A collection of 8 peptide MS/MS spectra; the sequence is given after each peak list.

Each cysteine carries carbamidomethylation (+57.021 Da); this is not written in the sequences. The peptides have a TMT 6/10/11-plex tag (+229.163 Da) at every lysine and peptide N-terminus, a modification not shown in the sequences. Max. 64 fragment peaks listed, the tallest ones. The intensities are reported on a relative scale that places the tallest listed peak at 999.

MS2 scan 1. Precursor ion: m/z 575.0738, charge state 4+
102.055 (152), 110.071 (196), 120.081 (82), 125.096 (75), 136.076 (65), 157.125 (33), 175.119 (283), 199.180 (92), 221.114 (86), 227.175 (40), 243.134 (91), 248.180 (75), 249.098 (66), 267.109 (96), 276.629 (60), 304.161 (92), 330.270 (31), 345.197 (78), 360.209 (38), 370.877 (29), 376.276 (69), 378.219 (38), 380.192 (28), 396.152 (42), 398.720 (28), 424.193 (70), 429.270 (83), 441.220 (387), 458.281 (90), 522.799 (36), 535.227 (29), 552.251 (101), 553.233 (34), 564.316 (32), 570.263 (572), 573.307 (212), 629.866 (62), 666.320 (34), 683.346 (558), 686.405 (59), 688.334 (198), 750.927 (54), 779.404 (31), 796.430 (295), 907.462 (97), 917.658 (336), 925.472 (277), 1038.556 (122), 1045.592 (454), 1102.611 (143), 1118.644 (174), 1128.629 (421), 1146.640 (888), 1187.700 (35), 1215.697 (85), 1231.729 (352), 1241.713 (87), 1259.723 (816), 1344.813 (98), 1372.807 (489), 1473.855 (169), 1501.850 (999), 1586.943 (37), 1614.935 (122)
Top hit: DIDDKTLLELIEHER
ID confidence: 99%
Modified residues: only the fixed ones
Fragment matches: 102.055 (Imm-E), 110.071 (Imm-H), 175.119 (y1), 199.180 (int. LL-CO), 221.114 (y3++), 227.175 (int. LL), 243.134 (int. LE), 249.098 (int. EH-H2O), 267.109 (int. EH), 276.629 (y4-H2O++), 304.161 (y2), 345.197 (b1), 380.192 (int. IEH), 396.152 (int. EHE), 398.720 (y6++), 424.193 (y3-NH3), 441.220 (y3), 458.281 (b2), 552.251 (y4-H2O), 553.233 (y4-NH3), 570.263 (y4), 573.307 (b3), 666.320 (y5-NH3), 683.346 (y5), 688.334 (b4), 779.404 (y6-NH3), 796.430 (y6), 907.462 (y7-H2O), 925.472 (y7), 1038.556 (y8), 1045.592 (b5), 1118.644 (a6), 1128.629 (b6-H2O), 1146.640 (b6), 1231.729 (a7), 1241.713 (b7-H2O), 1259.723 (b7), 1344.813 (a8), 1372.807 (b8), 1473.855 (a9), 1501.850 (b9), 1586.943 (a10), 1614.935 (b10)

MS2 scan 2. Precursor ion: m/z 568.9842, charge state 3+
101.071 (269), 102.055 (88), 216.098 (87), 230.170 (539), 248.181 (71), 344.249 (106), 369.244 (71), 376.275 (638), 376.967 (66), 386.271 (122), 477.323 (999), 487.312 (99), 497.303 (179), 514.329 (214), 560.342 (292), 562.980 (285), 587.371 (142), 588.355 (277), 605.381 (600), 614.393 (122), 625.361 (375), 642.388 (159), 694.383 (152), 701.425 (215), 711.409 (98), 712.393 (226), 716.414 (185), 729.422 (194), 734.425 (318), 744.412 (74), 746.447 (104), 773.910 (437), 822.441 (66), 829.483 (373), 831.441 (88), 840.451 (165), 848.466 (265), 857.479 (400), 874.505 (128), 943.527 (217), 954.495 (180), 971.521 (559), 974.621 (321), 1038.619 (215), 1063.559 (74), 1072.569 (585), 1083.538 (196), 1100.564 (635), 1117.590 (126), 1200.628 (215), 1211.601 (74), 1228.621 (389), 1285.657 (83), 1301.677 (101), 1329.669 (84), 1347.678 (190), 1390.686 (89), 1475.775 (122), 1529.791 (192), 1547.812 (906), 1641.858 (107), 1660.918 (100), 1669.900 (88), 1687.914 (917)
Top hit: RQQSQNEQTK
ID confidence: 99%
Modified residues: only the fixed ones
Fragment matches: 101.071 (Imm-Q), 102.055 (Imm-E), 216.098 (int. QS), 230.170 (intact tag), 376.275 (y1), 386.271 (b1), 477.323 (y2), 497.303 (b2-NH3), 514.329 (b2), 562.980 (p-H2O+++), 587.371 (y3-H2O), 588.355 (y3-NH3), 605.381 (y3), 614.393 (a3), 625.361 (b3-NH3), 642.388 (b3), 701.425 (a4), 711.409 (b4-H2O), 712.393 (b4-NH3), 716.414 (y4-H2O), 729.422 (b4), 734.425 (y4), 829.483 (a5), 831.441 (y5-NH3), 840.451 (b5-NH3), 848.466 (y5), 857.479 (b5), 943.527 (a6), 954.495 (b6-NH3), 971.521 (b6), 1063.559 (y7), 1072.569 (a7), 1083.538 (b7-NH3), 1100.564 (b7), 1200.628 (a8), 1211.601 (b8-NH3), 1228.621 (b8), 1301.677 (a9), 1329.669 (b9)

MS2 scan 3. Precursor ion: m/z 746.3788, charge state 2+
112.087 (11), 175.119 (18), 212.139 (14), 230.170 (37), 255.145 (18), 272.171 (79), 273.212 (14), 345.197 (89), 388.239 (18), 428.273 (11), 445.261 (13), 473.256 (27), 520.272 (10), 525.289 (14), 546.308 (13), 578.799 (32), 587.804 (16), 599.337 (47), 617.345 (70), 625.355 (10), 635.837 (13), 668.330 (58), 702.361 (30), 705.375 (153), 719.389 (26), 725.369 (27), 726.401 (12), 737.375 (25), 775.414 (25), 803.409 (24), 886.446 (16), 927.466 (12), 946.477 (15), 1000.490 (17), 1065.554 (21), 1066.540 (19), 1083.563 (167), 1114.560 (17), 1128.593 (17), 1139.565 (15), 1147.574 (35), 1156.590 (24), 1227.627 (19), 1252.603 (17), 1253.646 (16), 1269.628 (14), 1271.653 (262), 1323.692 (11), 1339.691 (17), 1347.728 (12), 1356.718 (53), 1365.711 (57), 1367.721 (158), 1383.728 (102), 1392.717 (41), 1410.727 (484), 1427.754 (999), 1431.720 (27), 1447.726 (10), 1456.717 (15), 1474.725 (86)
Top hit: DQTQTM[Oxidation]NRPR
ID confidence: 90%
Modified residues: oxidation on M6
Fragment matches: 112.087 (Imm-R-NH3), 175.119 (y1), 230.170 (intact tag), 255.145 (y2-NH3), 272.171 (y2), 345.197 (b1), 428.273 (y3), 445.261 (a2), 473.256 (b2), 525.289 (y4-NH3), 546.308 (a3), 625.355 (y5-CH4SO), 702.361 (b4), 726.401 (y6-CH4SO), 737.375 (p-H2O++), 775.414 (a5), 803.409 (b5), 886.446 (b6-CH4SO), 1000.490 (b7-CH4SO), 1083.563 (y9-CH4SO), 1156.590 (b8-CH4SO), 1253.646 (b9-CH4SO)

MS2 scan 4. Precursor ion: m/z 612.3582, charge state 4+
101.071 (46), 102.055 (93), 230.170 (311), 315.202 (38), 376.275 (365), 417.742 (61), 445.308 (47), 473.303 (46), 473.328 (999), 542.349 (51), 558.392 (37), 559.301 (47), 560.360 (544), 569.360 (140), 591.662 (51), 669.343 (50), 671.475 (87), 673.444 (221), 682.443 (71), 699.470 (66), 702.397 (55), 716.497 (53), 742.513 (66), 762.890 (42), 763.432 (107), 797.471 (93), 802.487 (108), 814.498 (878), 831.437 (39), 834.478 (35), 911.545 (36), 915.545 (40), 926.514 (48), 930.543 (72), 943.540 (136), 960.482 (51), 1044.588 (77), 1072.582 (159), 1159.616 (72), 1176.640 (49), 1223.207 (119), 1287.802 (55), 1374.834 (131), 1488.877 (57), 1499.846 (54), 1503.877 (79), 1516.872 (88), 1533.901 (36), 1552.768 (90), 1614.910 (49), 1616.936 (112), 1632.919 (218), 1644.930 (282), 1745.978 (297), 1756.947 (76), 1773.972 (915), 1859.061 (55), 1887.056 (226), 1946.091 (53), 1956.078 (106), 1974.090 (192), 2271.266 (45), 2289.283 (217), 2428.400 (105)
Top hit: RSLLDEESKQEISPK
ID confidence: 99%
Modified residues: only the fixed ones
Fragment matches: 101.071 (Imm-Q), 102.055 (Imm-E), 230.170 (intact tag), 376.275 (y1), 445.308 (a2), 473.303 (b2), 473.328 (y2), 542.349 (y3-H2O), 558.392 (a3), 560.360 (y3), 569.360 (b3-NH3), 671.475 (a4), 673.444 (y4), 682.443 (b4-NH3), 699.470 (b4), 702.397 (int. ESKQ), 797.471 (b5-NH3), 802.487 (y5), 814.498 (b5), 915.545 (a6), 926.514 (b6-NH3), 930.543 (y6), 943.540 (b6), 1044.588 (a7), 1072.582 (b7), 1159.616 (b8), 1287.802 (y7), 1374.834 (y8), 1488.877 (a9), 1499.846 (b9-NH3), 1503.877 (y9), 1516.872 (b9), 1614.910 (y10-H2O), 1616.936 (a10), 1632.919 (y10), 1644.930 (b10), 1745.978 (a11), 1756.947 (b11-NH3), 1773.972 (b11), 1859.061 (a12), 1887.056 (b12), 1946.091 (a13), 1956.078 (b13-H2O), 1974.090 (b13)

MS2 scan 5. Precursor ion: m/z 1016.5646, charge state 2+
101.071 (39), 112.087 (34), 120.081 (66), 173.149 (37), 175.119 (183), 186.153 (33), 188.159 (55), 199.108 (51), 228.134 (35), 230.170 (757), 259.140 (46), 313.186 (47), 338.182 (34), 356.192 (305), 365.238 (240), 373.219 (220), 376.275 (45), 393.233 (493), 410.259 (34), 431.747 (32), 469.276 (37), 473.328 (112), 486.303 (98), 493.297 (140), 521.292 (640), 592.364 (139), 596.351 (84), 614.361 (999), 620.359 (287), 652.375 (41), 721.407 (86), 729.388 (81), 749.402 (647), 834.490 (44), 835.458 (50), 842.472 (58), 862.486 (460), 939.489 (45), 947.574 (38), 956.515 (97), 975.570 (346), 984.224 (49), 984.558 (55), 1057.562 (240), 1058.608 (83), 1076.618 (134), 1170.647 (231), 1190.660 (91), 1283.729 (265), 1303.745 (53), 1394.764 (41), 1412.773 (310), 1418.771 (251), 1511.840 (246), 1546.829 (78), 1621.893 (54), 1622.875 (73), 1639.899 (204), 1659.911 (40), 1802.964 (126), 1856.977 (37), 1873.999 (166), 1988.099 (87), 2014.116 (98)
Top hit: YQVELLTNLDQLPTR
ID confidence: 99%
Modified residues: only the fixed ones
Fragment matches: 101.071 (Imm-Q), 112.087 (Imm-R-NH3), 175.119 (y1), 199.108 (int. PT), 228.134 (int. QV), 230.170 (intact tag), 259.140 (y2-NH3), 356.192 (y3-NH3), 365.238 (a1), 373.219 (y3), 393.233 (b1), 469.276 (y4-NH3), 486.303 (y4), 493.297 (a2), 521.292 (b2), 592.364 (a3), 596.351 (y5-H2O), 614.361 (y5), 620.359 (b3), 721.407 (a4), 729.388 (y6), 749.402 (b4), 834.490 (a5), 842.472 (y7), 862.486 (b5), 939.489 (y8-NH3), 947.574 (a6), 956.515 (y8), 975.570 (b6), 1057.562 (y9), 1058.608 (b7-H2O), 1076.618 (b7), 1170.647 (y10), 1190.660 (b8), 1283.729 (y11), 1303.745 (b9), 1394.764 (y12-H2O), 1412.773 (y12), 1418.771 (b10), 1511.840 (y13), 1546.829 (b11), 1621.893 (y14-H2O), 1622.875 (y14-NH3), 1639.899 (y14), 1659.911 (b12)

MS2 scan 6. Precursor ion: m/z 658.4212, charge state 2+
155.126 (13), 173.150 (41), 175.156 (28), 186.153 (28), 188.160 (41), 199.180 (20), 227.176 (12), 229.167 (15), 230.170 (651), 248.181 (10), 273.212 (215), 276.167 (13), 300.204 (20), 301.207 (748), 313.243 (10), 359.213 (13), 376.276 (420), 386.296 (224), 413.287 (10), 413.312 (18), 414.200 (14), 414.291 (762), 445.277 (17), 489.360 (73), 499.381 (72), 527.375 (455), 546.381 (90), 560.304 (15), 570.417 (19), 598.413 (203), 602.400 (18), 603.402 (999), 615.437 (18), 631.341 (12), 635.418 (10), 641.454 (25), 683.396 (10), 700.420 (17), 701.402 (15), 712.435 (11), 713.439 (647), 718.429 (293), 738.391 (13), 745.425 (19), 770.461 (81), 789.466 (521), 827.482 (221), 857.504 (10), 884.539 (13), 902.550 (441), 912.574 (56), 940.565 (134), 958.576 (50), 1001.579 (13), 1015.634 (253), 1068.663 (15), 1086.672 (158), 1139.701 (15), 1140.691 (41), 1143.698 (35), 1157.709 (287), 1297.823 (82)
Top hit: AIIADGGIK
ID confidence: 99%
Modified residues: only the fixed ones
Fragment matches: 199.180 (int. II-CO), 227.176 (int. II), 230.170 (intact tag), 273.212 (a1), 301.207 (b1), 376.276 (y1), 386.296 (a2), 414.291 (b2), 489.360 (y2), 499.381 (a3), 527.375 (b3), 546.381 (y3), 570.417 (a4), 598.413 (b4), 603.402 (y4), 700.420 (y5-H2O), 701.402 (y5-NH3), 713.439 (b5), 718.429 (y5), 770.461 (b6), 789.466 (y6), 827.482 (b7), 884.539 (y7-H2O), 902.550 (y7), 912.574 (a8), 940.565 (b8), 1015.634 (y8)

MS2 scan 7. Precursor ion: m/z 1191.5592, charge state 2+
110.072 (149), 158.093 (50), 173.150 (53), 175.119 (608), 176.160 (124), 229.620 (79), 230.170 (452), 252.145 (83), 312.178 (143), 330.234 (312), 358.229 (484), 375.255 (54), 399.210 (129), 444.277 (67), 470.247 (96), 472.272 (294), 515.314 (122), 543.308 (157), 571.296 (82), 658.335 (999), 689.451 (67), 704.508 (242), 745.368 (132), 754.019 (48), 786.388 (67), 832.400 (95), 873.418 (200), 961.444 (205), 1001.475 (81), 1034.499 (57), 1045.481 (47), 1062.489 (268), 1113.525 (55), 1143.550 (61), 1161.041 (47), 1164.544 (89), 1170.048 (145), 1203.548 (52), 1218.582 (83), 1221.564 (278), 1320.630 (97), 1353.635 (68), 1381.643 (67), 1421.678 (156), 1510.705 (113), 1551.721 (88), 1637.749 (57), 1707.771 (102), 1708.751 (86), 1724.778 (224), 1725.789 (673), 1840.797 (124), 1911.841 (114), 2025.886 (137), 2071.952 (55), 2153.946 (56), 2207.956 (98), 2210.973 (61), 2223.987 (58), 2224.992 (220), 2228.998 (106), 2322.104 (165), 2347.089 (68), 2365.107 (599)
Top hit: QNADSSETVGYQSQSTASHR
ID confidence: 99%
Modified residues: only the fixed ones
Fragment matches: 110.072 (Imm-H), 158.093 (y1-NH3), 175.119 (y1), 230.170 (intact tag), 312.178 (y2), 330.234 (a1), 358.229 (b1), 399.210 (y3), 444.277 (a2), 470.247 (y4), 472.272 (b2), 515.314 (a3), 543.308 (b3), 571.296 (y5), 658.335 (b4), 745.368 (b5), 786.388 (y7), 832.400 (b6), 873.418 (y8), 961.444 (b7), 1001.475 (y9), 1034.499 (a8), 1062.489 (b8), 1143.550 (b9-H2O), 1164.544 (y10), 1203.548 (y11-H2O), 1218.582 (b10), 1221.564 (y11), 1320.630 (y12), 1381.643 (b11), 1421.678 (y13), 1637.749 (y15), 1707.771 (b14-NH3), 1724.778 (b14)

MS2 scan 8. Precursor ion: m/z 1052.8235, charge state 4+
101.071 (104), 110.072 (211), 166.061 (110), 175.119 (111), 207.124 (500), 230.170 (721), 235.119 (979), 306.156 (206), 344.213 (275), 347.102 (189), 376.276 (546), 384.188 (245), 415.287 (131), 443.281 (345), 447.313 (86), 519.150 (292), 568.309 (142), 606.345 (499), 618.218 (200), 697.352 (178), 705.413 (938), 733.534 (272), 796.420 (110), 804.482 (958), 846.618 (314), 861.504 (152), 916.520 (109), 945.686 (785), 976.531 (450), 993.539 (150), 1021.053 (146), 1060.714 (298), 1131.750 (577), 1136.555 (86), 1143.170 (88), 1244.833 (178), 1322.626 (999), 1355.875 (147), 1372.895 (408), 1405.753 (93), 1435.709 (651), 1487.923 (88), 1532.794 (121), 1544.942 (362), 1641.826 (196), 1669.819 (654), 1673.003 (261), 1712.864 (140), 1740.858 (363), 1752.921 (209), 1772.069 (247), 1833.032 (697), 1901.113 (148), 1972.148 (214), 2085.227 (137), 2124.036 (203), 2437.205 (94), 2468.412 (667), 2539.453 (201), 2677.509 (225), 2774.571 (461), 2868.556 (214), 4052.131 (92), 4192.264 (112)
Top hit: NVYVVGDCADLPHAPSAQLAEVQGDQIADVLKK
ID confidence: 99%
Modified residues: only the fixed ones
Fragment matches: 101.071 (Imm-Q), 110.072 (Imm-H), 207.124 (int. PH-CO), 230.170 (intact tag), 235.119 (int. PH), 306.156 (int. PHA), 344.213 (b1), 347.102 (int. DCA), 376.276 (y1), 384.188 (int. PSAQ), 415.287 (a2), 443.281 (b2), 568.309 (int. PSAQLA), 606.345 (b3), 705.413 (b4), 733.534 (y2), 804.482 (b5), 846.618 (y3), 861.504 (b6), 945.686 (y4), 976.531 (b7), 1060.714 (y5), 1131.750 (y6), 1136.555 (b8), 1244.833 (y7), 1322.626 (b10), 1355.875 (y8-NH3), 1372.895 (y8), 1435.709 (b11), 1487.923 (y9), 1544.942 (y10), 1641.826 (a13), 1669.819 (b13), 1673.003 (y11), 1712.864 (a14), 1740.858 (b14), 1772.069 (y12), 1901.113 (y13), 1972.148 (y14), 2085.227 (y15), 2124.036 (b18), 2437.205 (b21), 2468.412 (y19), 2539.453 (y20)

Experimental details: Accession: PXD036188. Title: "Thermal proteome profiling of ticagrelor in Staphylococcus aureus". This one is from Staphylococcus aureus. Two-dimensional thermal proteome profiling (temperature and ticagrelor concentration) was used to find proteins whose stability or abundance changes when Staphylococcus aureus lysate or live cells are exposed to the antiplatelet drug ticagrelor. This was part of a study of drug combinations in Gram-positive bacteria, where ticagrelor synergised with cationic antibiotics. Cells or lysate treated with ticagrelor doses, heated across a temperature range; soluble protein collected, processed by modified SP3, trypsin-digested, TMT-labelled, analysed by shotgun LC-MS/MS on a Q Exactive Orbitrap. Proteins were proteolysed with trypsin. Instrument = Q Exactive.